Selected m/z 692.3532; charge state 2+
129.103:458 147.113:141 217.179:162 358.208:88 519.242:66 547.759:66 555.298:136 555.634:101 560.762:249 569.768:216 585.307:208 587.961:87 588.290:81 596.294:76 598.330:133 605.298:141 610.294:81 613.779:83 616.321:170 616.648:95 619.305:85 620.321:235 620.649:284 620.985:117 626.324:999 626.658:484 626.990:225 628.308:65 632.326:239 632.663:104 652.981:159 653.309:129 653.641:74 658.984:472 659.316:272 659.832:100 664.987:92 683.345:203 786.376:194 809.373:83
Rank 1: VDSVRNDHGGTVK
Estimated probability: 90%
Modified residues: none | Elemental formula: C56H94N20O21 | Matched intensity: 27% | Backbone bonds with an ion: 5 of 12 | Taxon: Mus musculus
Ion assignments: 129.10: y1-H2O | 147.11: y1 | 519.24: b10++ | 560.76: b11-H2O++ | 569.77: b11++ | 585.31: y11++ | 598.33: y6 | 610.29: b12-H2O++ | 619.31: b12++ | 683.35: parent-H2O++ | 786.38: b7

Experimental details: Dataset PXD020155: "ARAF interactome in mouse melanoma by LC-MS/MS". Sampled organism(s): Mus musculus. The digestion used trypsin. Instrument: Q Exactive HF-X (fragmentation by HCD).